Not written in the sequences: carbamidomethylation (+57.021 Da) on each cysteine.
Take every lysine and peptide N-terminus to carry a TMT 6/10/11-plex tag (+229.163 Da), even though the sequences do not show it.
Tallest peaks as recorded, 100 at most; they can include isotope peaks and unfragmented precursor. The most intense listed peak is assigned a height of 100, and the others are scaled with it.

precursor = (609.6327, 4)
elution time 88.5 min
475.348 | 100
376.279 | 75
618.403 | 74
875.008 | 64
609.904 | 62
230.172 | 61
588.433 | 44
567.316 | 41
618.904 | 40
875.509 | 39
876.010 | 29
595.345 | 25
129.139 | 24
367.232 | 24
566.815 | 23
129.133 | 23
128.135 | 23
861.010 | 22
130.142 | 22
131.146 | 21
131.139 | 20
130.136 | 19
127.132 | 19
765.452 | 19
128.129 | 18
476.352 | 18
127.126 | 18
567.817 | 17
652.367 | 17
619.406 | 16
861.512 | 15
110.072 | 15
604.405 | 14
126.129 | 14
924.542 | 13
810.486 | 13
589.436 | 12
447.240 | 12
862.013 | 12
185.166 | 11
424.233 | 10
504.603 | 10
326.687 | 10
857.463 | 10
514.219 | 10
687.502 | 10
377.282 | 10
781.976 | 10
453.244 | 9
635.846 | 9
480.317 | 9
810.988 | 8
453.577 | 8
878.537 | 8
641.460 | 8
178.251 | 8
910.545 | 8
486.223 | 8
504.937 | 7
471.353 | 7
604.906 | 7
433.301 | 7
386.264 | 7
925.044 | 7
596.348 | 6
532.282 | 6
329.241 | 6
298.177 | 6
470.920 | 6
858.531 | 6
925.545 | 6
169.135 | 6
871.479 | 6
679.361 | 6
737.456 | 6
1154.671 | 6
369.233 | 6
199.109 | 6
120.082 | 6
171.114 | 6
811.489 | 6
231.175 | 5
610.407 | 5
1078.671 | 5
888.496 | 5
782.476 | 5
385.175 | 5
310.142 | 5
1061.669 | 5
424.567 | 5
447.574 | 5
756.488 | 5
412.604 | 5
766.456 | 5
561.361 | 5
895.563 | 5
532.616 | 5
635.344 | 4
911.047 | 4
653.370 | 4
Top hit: HIN(+0.98)GLLKPTEGEVIVK
Conf.: 99%
Mods: deamidation on N3
Molecular formula: C103[13C]12H194N23[15N]3O30
Precursor mass error: +10.2 ppm
Explained intensity: 71%
Bonds covered: 13 of 15
Precursor neutral mass: 2434.502 Da
Stretches of unproven order: P8-E10
Fragment ions: immonium H 110.072, reporter ion 126.129, reporter ion 127.126, reporter ion 127.132, reporter ion 128.129, reporter ion 128.135, reporter ion 129.133, reporter ion 129.139, reporter ion 130.136, reporter ion 130.142, reporter ion 131.139, reporter ion 131.146, internal GL 171.114, internal PT 199.109, cleaved tag 230.172, cleaved tag iso1 231.175, b3++ 298.177, b4++ 326.687, b1+ 367.232, y1+ 376.279, y1+ iso1 377.282, internal PTEG 385.175, b7+++ 412.604, internal LK 471.353, y2+ 475.348, y2+ iso1 476.352, b2+ 480.317, internal PTEGE 514.219, y3+ 588.433, y3+ iso1 589.436, b3+ 595.345, b3+ iso1 596.348, b7++ 618.403, b7++ iso1 618.904, b7++ iso2 619.406, b4-NH3+ 635.344, internal GLLK 641.460, b4+ 652.367, b4+ iso1 653.370, y4+ 687.502, a5+ 737.456, b5+ 765.452, b5+ iso1 766.456, b10++ 781.976, b10++ iso1 782.476, b11++ 810.486, b11++ iso1 810.988, b11++ iso2 811.489, b12++ 875.008, b12++ iso1 875.509, b12++ iso2 876.010, b6+ 878.537, b13++ 924.542, b13++ iso1 925.044, b13++ iso2 925.545

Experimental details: The sample originates from Desulfitobacterium hafniense DCB-2. Experimental condition: strain: DCB-2; material: cells; extract: OFF-Gel peptide fraction; fraction: 05. The sample was digested using trypsin. The measurements used Orbitrap Fusion Lumos as the mass spectrometer and HCD for fragmentation.